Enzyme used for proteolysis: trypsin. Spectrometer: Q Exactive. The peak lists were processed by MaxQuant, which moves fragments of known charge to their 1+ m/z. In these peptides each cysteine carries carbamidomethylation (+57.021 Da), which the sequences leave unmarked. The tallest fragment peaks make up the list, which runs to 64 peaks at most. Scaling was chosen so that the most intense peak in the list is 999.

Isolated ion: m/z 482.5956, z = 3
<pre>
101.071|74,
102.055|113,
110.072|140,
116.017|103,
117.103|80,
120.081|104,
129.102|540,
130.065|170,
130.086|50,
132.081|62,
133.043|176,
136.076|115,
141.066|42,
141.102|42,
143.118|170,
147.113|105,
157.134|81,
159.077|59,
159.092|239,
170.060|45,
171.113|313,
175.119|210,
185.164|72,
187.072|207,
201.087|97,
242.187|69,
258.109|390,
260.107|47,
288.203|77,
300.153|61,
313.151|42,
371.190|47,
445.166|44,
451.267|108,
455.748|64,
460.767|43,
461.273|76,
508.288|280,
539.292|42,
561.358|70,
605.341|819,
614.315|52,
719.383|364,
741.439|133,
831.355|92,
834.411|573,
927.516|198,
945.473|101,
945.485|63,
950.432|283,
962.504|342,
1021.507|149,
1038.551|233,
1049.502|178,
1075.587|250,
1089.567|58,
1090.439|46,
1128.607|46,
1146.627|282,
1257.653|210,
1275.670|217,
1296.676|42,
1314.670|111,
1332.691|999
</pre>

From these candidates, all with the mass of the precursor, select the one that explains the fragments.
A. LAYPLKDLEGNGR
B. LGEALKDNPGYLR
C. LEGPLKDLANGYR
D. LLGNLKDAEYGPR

B.

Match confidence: firm
Fragment matches: 102.055 = E immonium, 136.076 = Y immonium, 143.118 = a2, 159.077 = int. GE-CO, 171.113 = b2, 175.119 = y1, 187.072 = int. GE, 201.087 = int. EA, 242.187 = int. LK, 258.109 = int. GEA, 288.203 = y2, 300.153 = b3, 371.190 = b4, 451.267 = y3, 508.288 = y4, 605.341 = y5, 719.383 = y6, 834.411 = y7, 945.473 = y8-NH3, 962.504 = y8, 1075.587 = y9, 1128.607 = y10-H2O, 1146.627 = y10, 1257.653 = y11-H2O, 1275.670 = y11, 1314.670 = y12-H2O, 1332.691 = y12